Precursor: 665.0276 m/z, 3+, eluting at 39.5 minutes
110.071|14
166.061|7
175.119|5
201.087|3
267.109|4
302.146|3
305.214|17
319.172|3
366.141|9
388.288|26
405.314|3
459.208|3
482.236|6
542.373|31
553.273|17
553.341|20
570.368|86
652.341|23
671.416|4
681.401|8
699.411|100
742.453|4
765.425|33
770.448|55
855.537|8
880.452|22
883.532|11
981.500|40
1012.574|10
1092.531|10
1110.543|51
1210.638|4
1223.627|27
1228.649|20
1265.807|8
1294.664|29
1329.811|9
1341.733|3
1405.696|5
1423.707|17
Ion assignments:
110.071 → imm. H
175.119 → y1+
201.087 → int(EA)
267.109 → int(HE)
302.146 → y3-NH3+
305.214 → whole tag
319.172 → y3+
405.314 → a1+
459.208 → int(IETD)
482.236 → y4+
542.373 → a2+
553.273 → y5+
553.341 → b2-NH3+
570.368 → b2+
652.341 → y6+
671.416 → a3+
681.401 → b3-H2O+
699.411 → b3+
742.453 → a4+
765.425 → y7+
770.448 → b4+
855.537 → a5+
880.452 → y8+
883.532 → b5+
981.500 → y9+
1012.574 → b6+
1092.531 → y10-H2O+
1110.543 → y10+
1210.638 → b8-H2O+
1223.627 → y11+
1228.649 → b8+
1294.664 → y12+
1341.733 → b9+
1405.696 → y13-H2O+
1423.707 → y13+
Peptide call: K(tmtpro)HEAIETDIVAYSGR
Match probability: 0.99
Molecular formula: C81[13C]7H142N22[15N]2O28
Calculated monoisotopic mass: 1992.0601 Da
Error: +0.4 ppm
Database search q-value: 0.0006
Protein: Spectrin beta chain, non-erythrocytic 2 (Sptbn2, Q9QWN8)
Residues the ladder does not order: K1-H2, S13-G14

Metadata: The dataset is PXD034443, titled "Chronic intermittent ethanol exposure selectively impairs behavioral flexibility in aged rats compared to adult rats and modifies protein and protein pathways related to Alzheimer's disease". The sample is from Rattus norvegicus. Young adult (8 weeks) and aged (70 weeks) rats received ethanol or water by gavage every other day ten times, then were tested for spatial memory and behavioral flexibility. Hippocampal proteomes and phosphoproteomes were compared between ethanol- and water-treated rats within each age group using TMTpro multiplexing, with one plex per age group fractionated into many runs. Sample conditions: material: hippocampus; time: young adult (8 weeks old at start); tmt mix: ethanol gavage and water gavage rats; fraction: 14. enzyme=trypsin. MS instrument: Q Exactive HF.